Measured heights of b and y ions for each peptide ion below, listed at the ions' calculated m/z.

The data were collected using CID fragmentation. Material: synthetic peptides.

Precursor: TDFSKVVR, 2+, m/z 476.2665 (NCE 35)
peak 175.12 4 <y1>; peak 217.08 10 <b2>
peak 251.18 2 <y4++>; peak 274.19 6 <y2>
peak 294.70 2 <y5++>; peak 364.15 4 <b3>
peak 368.23 100 <y6++>; peak 373.26 18 <y3>
peak 389.21 1 <b7++>; peak 425.74 18 <y7++>
peak 451.18 3 <b4>; peak 501.35 15 <y4>
peak 579.28 1 <b5>; peak 588.38 31 <y5>
peak 678.35 3 <b6>; peak 735.45 23 <y6>
peak 777.41 5 <b7>; peak 850.48 1 <y7>

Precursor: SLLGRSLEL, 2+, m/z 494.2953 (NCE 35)
peak 201.12 37 <b2>; peak 261.14 12 <y2>
peak 264.17 1 <b5++>; peak 309.18 1 <y5++>
peak 314.21 19 <b3>; peak 337.70 1 <y6++>
peak 364.23 2 <b7++>; peak 371.23 2 <b4>
peak 374.23 2 <y3>; peak 394.24 94 <y7++>
peak 428.75 85 <b8++>; peak 450.78 3 <y8++>
peak 461.26 3 <y4>; peak 527.33 6 <b5>
peak 614.36 4 <b6>; peak 617.36 3 <y5>
peak 674.38 59 <y6>; peak 727.45 49 <b7>
peak 787.47 100 <y7>; peak 856.49 53 <b8>

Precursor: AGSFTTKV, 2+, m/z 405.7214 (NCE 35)
peak 118.09 6 <y1>; peak 129.07 10 <b2>
peak 216.10 9 <b3>; peak 246.18 9 <y2>
peak 298.18 1 <y5++>; peak 341.69 12 <y6++>
peak 347.18 30 <b7++>; peak 347.23 30 <y3>
peak 363.17 36 <b4>; peak 370.20 4 <y7++>
peak 448.28 100 <y4>; peak 464.21 8 <b5>
peak 565.26 10 <b6>; peak 595.34 18 <y5>
peak 682.38 25 <y6>; peak 693.36 62 <b7>
peak 739.40 5 <y7>

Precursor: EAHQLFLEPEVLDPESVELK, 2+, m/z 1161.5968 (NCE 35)
peak 338.15 1 <b3>; peak 389.24 1 <y3>
peak 466.20 3 <b4>; peak 488.31 1 <y4>
peak 575.34 3 <y5>; peak 579.29 8 <b5>
peak 629.33 1 <y11++>; peak 647.33 1 <b11++>
peak 677.86 1 <y12++>; peak 703.87 1 <b12++>
peak 704.38 1 <y6>; peak 726.36 12 <b6>
peak 742.38 1 <y13++>; peak 761.38 1 <b13++>
peak 798.92 1 <y14++>; peak 801.44 57 <y7>
peak 839.44 19 <b7>; peak 872.46 1 <y15++>
peak 874.43 1 <b15++>; peak 916.46 10 <y8>
peak 967.48 1 <b17++>; peak 968.48 57 <b8>
peak 993.03 1 <y17++>; peak 1029.55 8 <y9>
peak 1032.00 2 <b18++>; peak 1061.56 18 <y18++>
peak 1065.54 1 <b9>; peak 1088.54 2 <b19++>
peak 1097.08 3 <y19++>; peak 1128.61 6 <y10>
peak 1194.58 2 <b10>; peak 1257.66 2 <y11>
peak 1293.65 5 <b11>; peak 1354.71 100 <y12>
peak 1406.73 6 <b12>; peak 1483.75 26 <y13>
peak 1521.76 23 <b13>; peak 1596.84 17 <y14>
peak 1618.81 1 <b14>; peak 1743.91 15 <y15>
peak 1747.85 1 <b15>; peak 1834.89 1 <b16>
peak 1856.99 6 <y16>; peak 1933.95 2 <b17>
peak 1985.05 2 <y17>